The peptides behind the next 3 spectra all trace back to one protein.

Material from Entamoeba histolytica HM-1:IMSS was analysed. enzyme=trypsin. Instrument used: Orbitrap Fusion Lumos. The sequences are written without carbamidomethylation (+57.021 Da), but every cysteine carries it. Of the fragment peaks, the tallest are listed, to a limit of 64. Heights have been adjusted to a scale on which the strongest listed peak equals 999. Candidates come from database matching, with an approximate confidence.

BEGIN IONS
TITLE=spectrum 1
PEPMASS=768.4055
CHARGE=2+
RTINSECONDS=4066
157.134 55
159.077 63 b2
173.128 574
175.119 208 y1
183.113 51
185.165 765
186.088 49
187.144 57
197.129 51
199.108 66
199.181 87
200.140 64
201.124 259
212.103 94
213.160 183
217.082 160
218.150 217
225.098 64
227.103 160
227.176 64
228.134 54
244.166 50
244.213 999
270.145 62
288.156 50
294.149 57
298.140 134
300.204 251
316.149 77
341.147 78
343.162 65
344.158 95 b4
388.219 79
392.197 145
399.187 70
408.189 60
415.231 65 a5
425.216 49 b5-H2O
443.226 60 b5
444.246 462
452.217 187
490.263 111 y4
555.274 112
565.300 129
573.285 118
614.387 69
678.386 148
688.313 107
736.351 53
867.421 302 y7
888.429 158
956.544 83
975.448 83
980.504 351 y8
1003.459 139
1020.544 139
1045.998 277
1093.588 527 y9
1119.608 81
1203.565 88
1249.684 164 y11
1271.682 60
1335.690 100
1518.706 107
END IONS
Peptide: GTQGVLIVYDVTDR (99%)

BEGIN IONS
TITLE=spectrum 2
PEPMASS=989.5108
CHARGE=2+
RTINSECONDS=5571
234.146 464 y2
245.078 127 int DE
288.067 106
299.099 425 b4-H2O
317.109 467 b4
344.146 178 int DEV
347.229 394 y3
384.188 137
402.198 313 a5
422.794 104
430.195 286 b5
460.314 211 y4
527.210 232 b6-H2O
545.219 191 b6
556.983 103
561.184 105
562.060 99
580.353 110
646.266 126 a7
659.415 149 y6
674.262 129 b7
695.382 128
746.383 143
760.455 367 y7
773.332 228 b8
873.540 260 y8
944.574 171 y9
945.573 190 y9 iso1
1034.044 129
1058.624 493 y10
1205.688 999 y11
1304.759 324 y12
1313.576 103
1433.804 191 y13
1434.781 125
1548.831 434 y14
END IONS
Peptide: DGSGIDEVFNALTQAIISK (99%)

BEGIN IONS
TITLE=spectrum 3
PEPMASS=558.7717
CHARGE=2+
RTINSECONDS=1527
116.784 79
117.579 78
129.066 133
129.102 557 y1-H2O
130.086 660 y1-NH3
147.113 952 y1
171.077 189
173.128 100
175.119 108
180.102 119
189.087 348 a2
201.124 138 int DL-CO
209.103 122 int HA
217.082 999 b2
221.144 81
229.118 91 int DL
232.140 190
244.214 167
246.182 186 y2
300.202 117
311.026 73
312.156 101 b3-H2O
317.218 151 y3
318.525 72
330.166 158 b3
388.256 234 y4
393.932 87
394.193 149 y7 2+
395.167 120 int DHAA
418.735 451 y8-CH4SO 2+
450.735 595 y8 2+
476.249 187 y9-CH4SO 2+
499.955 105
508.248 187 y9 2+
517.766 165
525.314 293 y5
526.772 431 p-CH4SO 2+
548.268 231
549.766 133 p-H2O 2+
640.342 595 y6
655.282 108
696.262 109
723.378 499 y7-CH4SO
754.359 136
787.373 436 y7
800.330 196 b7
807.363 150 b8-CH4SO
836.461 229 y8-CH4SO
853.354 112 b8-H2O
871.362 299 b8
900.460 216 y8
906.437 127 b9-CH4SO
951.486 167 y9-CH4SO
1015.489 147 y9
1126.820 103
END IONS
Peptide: TDLM[Oxidation]DHAAVK (99%)

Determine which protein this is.
Rab family GTPase (EHI_143650, A0A8U0WP91).

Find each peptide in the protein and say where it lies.
GTQGVLIVYDVTDR (81-94), TDLMDHAAVK (125-134), DGSGIDEVFNALTQAIISK (157-175).

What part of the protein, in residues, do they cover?
The coverage comes to 43 of 208 residues, or 21%.